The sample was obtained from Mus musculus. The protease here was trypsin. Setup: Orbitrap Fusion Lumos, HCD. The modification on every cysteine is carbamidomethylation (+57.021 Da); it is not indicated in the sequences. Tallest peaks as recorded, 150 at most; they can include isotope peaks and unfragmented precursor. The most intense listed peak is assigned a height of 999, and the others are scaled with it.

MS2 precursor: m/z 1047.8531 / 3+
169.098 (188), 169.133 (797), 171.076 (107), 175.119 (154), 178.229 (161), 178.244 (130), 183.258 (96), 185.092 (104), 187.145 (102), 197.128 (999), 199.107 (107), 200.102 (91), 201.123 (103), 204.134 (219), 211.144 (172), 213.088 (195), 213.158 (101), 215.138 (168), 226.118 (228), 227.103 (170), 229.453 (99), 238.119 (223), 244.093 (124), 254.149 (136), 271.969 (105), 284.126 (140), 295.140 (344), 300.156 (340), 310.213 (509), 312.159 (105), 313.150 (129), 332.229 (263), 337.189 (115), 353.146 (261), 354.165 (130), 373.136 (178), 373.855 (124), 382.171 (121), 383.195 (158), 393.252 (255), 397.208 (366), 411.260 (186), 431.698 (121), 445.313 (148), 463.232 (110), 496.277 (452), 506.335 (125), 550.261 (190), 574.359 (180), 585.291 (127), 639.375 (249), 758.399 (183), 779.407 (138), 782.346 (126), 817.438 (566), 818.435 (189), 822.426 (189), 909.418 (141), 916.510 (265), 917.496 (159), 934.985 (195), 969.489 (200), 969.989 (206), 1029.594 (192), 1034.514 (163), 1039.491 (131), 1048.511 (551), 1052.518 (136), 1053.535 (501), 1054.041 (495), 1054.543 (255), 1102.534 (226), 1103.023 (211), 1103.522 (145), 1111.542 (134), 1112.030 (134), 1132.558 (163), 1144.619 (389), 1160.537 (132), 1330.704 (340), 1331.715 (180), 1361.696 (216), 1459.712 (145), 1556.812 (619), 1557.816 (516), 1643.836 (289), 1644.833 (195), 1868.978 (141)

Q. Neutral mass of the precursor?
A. 3140.537 Da, the result of (m/z minus 1.00728) times 3.

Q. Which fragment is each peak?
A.
  204.134 y2
  332.229 y3
  445.313 y4
  574.359 y5
  817.438 y7
  916.510 y8
  1029.594 y9
  1144.619 y10
  1556.812 y14
  1643.836 y15
  822.426 y15++
  1868.978 y17
  934.985 y17++
  1102.534 y20++
  300.156 b3
  397.208 b4
  496.277 b5
  969.489 y18-H3PO4++
  1053.535 y20-H3PO4++
  284.126 DPA internal
  295.140 PQS-H2O internal
  310.213 LPV internal
  313.150 PQS internal
  373.136 NEE internal
  411.260 PVIT internal
  639.375 PVITID internal
  818.435 y7 isotope
  969.989 y18-H3PO4++ isotope
  1054.041 y20-H3PO4++ isotope
  1054.543 y20-H3PO4++ 2nd isotope
  1557.816 y14 isotope
  1644.833 y15 isotope

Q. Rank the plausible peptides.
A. ADLPVITIDPAS(ph)PQSPESVDLVNEELKGK (confidence 0.90)

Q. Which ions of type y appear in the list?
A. y2, y3, y4, y5, y7, y8, y9, y10, y14, y15, y17 and y20.

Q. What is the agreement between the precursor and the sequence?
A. Calc. m/z 1047.8583, error -4.9 ppm.

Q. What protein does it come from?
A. Sodium/hydrogen exchanger 1 (Slc9a1, Q61165), residues 716 to 744.